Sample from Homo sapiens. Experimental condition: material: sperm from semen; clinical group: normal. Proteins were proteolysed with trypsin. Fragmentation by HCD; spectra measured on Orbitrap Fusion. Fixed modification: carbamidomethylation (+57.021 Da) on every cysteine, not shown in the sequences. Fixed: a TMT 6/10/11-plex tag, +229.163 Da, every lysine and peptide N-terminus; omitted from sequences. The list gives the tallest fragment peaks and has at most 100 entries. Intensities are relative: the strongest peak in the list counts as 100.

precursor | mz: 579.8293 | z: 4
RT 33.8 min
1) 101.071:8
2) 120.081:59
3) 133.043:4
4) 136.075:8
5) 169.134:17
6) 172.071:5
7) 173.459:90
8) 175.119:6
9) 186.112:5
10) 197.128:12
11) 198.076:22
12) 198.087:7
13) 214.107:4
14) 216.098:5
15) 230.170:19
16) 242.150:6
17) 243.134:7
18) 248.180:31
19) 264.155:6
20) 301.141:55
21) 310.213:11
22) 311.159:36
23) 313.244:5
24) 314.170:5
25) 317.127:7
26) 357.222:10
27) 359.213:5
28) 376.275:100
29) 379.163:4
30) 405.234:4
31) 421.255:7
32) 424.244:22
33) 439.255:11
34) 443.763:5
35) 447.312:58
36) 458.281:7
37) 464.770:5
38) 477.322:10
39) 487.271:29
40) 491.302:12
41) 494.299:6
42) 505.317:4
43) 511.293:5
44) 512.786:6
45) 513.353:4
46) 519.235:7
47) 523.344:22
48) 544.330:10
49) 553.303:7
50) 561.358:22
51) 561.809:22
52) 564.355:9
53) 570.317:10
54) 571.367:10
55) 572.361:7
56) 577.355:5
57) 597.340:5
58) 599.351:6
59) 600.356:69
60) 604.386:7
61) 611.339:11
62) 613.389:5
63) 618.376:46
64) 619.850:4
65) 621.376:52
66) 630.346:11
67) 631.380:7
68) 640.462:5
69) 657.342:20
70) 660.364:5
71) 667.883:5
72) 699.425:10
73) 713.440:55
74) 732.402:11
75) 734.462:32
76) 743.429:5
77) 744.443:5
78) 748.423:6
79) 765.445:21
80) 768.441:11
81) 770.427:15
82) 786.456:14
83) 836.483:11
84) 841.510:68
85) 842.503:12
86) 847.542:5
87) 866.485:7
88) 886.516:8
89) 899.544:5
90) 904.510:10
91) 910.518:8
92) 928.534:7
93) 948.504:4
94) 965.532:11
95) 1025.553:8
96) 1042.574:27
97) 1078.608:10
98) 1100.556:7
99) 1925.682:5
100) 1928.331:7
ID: EQLLQSNPVLEAFGNAK
Assignment confidence: very high, 99%
Runners-up: -
Mods: only the fixed ones
Molecular formula: C98[13C]8H172N24[15N]2O31
Explained intensity: 44%
Bond coverage: 14 of 16
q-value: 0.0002
Fragment assignments: 101.071: imm Q | 120.081: imm F | 169.134: int(PV-CO) | 172.071: int(GN) | 197.128: int(PV) | 198.087: int(QS-H2O) | 216.098: int(QS) | 230.170: tag ion | 242.150: int(QL) | 243.134: int(LE) | 310.213: int(PVL) | 314.170: int(LEA) | 359.213: b1 | 376.275: y1 | 439.255: int(PVLE) | 447.312: y2 | 487.271: b2 | 544.330: y3-NH3 | 561.358: y3 | 572.361: a3 | 600.356: b3 | 618.376: y4 | 713.440: b4 | 748.423: y5-NH3 | 765.445: y5 | 836.483: y6 | 910.518: b6-H2O | 928.534: b6 | 948.504: y7-NH3 | 965.532: y7 | 1025.553: b7-NH3 | 1042.574: b7 | 1078.608: y8
Likely interfering peptide: EVLQSLPLTEIIR (3+), giving 175.119: y1 | 458.281: b2 | 571.367: b3 | 631.380: y5 | 699.425: b4 | 786.456: b5 | 841.510: y7 | 899.544: b6